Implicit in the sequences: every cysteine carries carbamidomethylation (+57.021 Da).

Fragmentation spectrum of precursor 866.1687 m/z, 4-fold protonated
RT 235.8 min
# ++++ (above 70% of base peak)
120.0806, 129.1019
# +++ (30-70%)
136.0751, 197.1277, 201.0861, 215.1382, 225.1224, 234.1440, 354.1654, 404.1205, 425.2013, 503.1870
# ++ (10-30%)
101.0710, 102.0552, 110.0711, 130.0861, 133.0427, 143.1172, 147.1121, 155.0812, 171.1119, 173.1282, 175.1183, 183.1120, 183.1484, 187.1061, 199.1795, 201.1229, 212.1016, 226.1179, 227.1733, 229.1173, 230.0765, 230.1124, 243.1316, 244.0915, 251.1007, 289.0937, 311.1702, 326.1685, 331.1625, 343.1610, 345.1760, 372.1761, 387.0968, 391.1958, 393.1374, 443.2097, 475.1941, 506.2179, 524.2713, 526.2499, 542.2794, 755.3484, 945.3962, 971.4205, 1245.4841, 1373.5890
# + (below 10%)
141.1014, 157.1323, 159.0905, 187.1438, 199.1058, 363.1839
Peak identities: y1-H2O = 129.1019, imm. Y = 136.0751, internal-CQD = 404.1205, a2 = 215.1382, b4-H2O = 425.2013, b3-H2O = 354.1654, y2 = 234.1440, b2-H2O = 225.1224, internal-VCQD = 503.1870, y1-NH3 = 130.0861, y4 = 526.2499, y1 = 147.1121, b5 = 542.2794, imm. C(cam) = 133.0427, y10 = 1245.4841, a1 = 102.0552, internal-DNY = 393.1374, internal-LDNY = 506.2179, b2 = 243.1316, internal-QDV = 343.1610, b5-H2O = 524.2713, b3 = 372.1761, y3-H2O = 345.1760, b8 = 945.3962, b4 = 443.2097, y6 = 755.3484, imm. Q = 101.0710, internal-NYL = 391.1958, y11 = 1373.5890, y8 = 971.4205, y3 = 363.1839
Call: ELEAVCQDVLSLLDNYLIKNCSETQYESK
Probability: 90%
Theoretical neutral mass: 3460.6378 Da
Mass error: +2.3 ppm
Explained intensity: 59%
Cleavages seen: 13 of 28
Residues whose order the peaks leave open: E1-L2, C6-D8, V9-I18, N20-C21, S22-E23, T24-Q25

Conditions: In terms of species, the sample is from Homo sapiens. Sample conditions: strain: HUVEC (primary human umbilical vein endothelial cells); material: endothelial cells; extract: cytoplasmic protein fraction; treatment: untreated control; method: Q Exactive, data-dependent acquisition, label-free. The sample was digested using trypsin. Fragmentation used: HCD.